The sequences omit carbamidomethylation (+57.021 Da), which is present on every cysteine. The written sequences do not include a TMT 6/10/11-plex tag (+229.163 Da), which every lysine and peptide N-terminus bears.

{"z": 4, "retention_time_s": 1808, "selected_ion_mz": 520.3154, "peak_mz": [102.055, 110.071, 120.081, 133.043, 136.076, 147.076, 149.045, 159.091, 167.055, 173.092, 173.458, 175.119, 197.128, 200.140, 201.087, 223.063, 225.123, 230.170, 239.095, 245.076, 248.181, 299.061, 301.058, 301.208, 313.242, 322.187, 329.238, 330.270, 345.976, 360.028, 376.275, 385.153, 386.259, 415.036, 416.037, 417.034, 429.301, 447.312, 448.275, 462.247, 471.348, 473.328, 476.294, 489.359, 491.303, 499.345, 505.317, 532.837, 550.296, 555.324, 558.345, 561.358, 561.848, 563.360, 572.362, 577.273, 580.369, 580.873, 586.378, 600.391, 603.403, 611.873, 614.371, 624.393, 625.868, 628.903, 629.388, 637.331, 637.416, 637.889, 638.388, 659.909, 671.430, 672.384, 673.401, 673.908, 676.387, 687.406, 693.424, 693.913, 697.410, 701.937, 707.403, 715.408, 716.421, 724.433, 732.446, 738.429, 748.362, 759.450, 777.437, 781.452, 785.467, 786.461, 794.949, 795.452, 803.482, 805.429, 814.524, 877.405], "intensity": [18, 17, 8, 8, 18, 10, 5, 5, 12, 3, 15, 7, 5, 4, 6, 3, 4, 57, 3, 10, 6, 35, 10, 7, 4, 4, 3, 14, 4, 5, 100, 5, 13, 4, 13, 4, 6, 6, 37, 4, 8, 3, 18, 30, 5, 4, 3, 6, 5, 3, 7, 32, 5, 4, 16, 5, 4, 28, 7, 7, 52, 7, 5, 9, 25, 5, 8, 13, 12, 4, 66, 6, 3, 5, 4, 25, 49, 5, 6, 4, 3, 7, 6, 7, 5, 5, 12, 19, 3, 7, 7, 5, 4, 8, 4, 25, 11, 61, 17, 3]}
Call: AFLDELKAENIK, confident
Mass error: -3.2 ppm; Protein's organism: Homo sapiens; Neutral mass: 2077.232 Da; Order not fixed by the main ion series: none
Peaks accounted for: {"376.275": "y1", "638.388": "b7++", "805.429": "b5", "230.170": "whole tag", "603.403": "y3", "676.387": "b4", "448.275": "b2", "561.358": "b3", "489.359": "y2", "580.873": "y6++", "795.452": "b10++", "673.908": "b8++", "738.429": "b9++", "102.055": "imm E", "572.362": "y6-NH3++", "732.446": "y4", "637.416": "y7++", "803.482": "y5", "245.076": "int. DE", "471.348": "y2-H2O", "629.388": "b7-H2O++", "120.081": "imm F", "786.461": "y5-NH3", "558.345": "int. KAE", "301.208": "b1", "600.391": "int. ELK", "701.937": "y8++", "759.450": "y9++", "586.378": "y3-NH3", "777.437": "a5", "429.301": "int. KA", "693.424": "y8-NH3++", "201.087": "int. AE", "628.903": "y7-NH3++", "672.384": "int. KAEN", "785.467": "y5-H2O", "173.092": "int. AE-CO", "671.430": "int. ELKA"}

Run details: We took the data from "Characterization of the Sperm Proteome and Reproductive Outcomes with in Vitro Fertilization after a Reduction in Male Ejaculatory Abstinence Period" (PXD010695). Source organism: Homo sapiens. The sample: material: sperm from semen; clinical group: normal. Peptides were produced with trypsin as the protease. Fragmentation by HCD; spectra measured on Orbitrap Fusion.